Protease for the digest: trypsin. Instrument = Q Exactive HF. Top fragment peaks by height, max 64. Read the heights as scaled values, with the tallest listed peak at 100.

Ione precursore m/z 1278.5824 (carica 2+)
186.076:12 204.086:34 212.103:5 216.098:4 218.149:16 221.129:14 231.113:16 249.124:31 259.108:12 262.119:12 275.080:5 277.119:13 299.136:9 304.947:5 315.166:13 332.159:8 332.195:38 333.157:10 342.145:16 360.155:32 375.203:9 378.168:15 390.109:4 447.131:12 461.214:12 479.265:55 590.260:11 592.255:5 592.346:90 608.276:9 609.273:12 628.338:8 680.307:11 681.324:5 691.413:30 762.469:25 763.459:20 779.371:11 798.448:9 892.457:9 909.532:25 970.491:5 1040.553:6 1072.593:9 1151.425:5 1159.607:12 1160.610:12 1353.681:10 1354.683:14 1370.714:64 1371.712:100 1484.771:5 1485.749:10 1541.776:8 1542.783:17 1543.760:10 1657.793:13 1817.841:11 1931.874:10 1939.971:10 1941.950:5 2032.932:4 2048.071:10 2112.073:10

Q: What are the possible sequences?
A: EFTFTNC(cam)DGNPNSYFAVLFNAK (confidence 99%)

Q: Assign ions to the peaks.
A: 212.103 = int(NP) | 216.098 = int(TN) | 218.149 = y2 | 249.124 = a2 | 259.108 = b2-18 | 262.119 = int(FN) | 275.080 = int(NC(cam)) | 277.119 = b2 | 299.136 = int(PNS) | 315.166 = y3-17 | 332.195 = y3 | 333.157 = int(FNA) | 360.155 = b3-18 | 375.203 = int(LFN) | 378.168 = b3 | 390.109 = int(NC(cam)D) | 447.131 = int(NC(cam)DG) | 479.265 = y4 | 592.346 = y5 | 608.276 = b5-18 | 609.273 = int(PNSYF) | 628.338 = y11-18(2+) | 680.307 = int(PNSYFA) | 691.413 = y6 | 909.532 = y8 | 1072.593 = y9 | 1159.607 = y10 | 1160.610 = y10 13C | 1353.681 = y12-17 | 1354.683 = y12-17 13C | 1370.714 = y12 | 1371.712 = y12 13C | 1484.771 = y13 | 1541.776 = y14